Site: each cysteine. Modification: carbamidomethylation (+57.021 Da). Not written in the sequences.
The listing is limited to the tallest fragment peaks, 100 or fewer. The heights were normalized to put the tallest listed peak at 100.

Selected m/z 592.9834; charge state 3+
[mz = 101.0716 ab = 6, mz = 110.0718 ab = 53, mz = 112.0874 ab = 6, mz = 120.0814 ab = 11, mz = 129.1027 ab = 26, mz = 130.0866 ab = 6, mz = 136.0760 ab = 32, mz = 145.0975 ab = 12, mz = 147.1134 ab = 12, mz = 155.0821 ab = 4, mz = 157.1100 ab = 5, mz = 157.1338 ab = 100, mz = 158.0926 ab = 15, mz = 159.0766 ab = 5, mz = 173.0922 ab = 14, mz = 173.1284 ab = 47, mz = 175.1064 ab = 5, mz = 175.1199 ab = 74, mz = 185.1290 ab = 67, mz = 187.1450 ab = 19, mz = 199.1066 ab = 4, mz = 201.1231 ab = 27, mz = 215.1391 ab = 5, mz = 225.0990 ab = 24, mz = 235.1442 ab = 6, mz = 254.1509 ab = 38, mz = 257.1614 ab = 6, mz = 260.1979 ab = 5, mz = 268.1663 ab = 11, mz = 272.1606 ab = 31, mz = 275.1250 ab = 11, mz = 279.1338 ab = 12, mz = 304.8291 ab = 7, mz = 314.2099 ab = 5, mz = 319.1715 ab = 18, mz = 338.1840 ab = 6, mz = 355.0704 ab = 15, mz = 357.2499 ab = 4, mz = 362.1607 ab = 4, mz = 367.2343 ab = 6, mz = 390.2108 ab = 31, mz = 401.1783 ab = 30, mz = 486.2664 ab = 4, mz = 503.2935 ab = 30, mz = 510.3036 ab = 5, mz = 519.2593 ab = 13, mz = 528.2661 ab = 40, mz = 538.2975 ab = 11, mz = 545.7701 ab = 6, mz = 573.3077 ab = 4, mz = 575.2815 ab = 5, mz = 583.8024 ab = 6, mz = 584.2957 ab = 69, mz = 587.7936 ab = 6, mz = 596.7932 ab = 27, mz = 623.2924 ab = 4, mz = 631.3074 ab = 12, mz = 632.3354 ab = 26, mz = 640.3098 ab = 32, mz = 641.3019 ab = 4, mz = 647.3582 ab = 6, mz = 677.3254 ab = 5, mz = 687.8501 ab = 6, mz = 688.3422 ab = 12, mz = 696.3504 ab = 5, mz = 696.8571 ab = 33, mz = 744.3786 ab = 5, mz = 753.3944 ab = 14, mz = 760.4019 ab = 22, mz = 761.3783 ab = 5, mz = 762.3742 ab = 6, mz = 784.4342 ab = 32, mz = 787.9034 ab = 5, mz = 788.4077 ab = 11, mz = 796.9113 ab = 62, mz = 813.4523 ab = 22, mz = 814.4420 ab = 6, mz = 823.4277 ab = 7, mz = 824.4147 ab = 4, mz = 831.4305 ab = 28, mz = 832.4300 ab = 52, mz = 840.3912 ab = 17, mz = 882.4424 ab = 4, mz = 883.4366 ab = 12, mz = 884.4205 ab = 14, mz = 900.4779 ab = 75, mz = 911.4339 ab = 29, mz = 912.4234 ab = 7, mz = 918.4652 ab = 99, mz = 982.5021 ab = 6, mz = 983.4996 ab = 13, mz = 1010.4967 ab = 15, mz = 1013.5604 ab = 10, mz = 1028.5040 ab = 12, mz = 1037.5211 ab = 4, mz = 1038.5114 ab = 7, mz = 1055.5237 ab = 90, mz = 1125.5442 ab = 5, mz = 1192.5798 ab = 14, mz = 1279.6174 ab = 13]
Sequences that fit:
- LASLLSHHSAQELAGSR 0.99
Chemical formula: C75H125N25O25
Theoretical neutral mass: 1775.9278 Da
Precursor error: +0.3 ppm
Share of listed intensity explained: 65%
From protein: Hydroxymethylglutaryl-CoA synthase, mitochondrial (HMGCS2, P54868)
Residues: 390-406
Protein's organism: Homo sapiens
Observed mass: 1775.928 Da
Peak identities:
175.1199 → y1
319.1715 → y3
390.2108 → y4
503.2935 → y5
632.3354 → y6
760.4019 → y7
831.4305 → y8
918.4652 → y9
1055.5237 → y10
528.2661 → y10++
1192.5798 → y11
596.7932 → y11++
1279.6174 → y12
640.3098 → y12++
696.8571 → y13++
753.3944 → y14++
796.9113 → y15++
832.4300 → y16++
185.1290 → b2
272.1606 → b3
573.3077 → b11++
157.1100 → y1-H2O
158.0926 → y1-NH3
486.2664 → y5-NH3
1037.5211 → y10-H2O
519.2593 → y10-H2O++
587.7936 → y11-H2O++
631.3074 → y12-H2O++
687.8501 → y13-H2O++
688.3422 → y13-NH3++
787.9034 → y15-H2O++
788.4077 → y15-NH3++
823.4277 → y16-H2O++
254.1509 → b3-H2O
367.2343 → b4-H2O
157.1338 → a2
159.0766 → internal AS
173.1284 → internal SL-CO
201.1231 → internal SL
225.0990 → internal SH
275.1250 → internal HH
314.2099 → internal SLL
338.1840 → internal LSH
101.0716 → imm Q
110.0718 → imm H
112.0874 → imm R-NH3
Looks chimeric with: REDYLYAVR (2+, m/z 592.81): b3 401.1783, b5 677.3254, y6 784.4342, b6 840.3912, b8 1010.4967, y8 1028.5040

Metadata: Organism: Homo sapiens. The study tests whether extracting human tissue proteins with Triton X-100/TBS buffer, enriching low-abundance proteins with ProteoMiner and fractionating peptides helps find 'missing proteins' not yet confirmed by mass spectrometry. Bladder, colon, kidney and liver tissues were each analysed as many peptide fractions. Candidates were then checked by PRM. Sample conditions: material: liver tissue; method: LC-MS/MS, Q Exactive HF. Ion dissociation was performed by HCD.